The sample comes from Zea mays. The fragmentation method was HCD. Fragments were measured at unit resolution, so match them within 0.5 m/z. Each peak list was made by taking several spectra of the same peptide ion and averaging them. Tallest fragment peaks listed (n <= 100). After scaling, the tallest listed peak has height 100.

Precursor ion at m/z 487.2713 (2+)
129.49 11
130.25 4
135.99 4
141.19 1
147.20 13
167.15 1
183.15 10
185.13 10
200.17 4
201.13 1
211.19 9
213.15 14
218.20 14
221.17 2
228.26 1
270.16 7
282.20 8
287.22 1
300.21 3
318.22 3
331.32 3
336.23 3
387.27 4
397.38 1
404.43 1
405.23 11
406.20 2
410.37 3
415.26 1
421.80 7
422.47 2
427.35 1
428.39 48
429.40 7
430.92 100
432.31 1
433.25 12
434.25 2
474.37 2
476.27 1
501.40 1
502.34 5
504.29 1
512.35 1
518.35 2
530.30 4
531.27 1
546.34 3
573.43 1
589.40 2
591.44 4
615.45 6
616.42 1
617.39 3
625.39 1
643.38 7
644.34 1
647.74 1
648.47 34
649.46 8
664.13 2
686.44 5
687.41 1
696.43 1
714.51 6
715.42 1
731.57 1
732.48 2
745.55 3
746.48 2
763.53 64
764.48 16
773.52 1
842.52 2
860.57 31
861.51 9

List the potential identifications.
IPDGYPLAK, 99%

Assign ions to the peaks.
y8++ (430.92), y7+ (763.53), y4+ (428.39), y6+ (648.47), y8+ (860.57), y7+ iso1 (764.48), y2+ (218.20), y1+ (147.20), a2+ (183.15), b2+ (211.19), y8+ iso1 (861.51), y6+ iso1 (649.46), y4+ iso1 (429.40), b6+ (643.38), a6+ (615.45), y5+ (591.44), y2-H2O+ (200.17), y7-H2O+ (745.55), b5+ (546.34), y3+ (331.32), y4-H2O+ (410.37), a5+ (518.35), b6+ iso1 (644.34)

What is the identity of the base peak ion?
Ion: y8++. m/z: 430.92. Corresponds to the last 8 residues (PDGYPLAK), charge 2+.

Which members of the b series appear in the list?
b2, b5 and b6.

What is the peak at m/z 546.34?
The ion observed at m/z 546.34 is b5+. It represents the first 5 residues (IPDGY), charge 1+.

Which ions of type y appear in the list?
y1, y2, y3, y4, y5, y6, y7 and y8.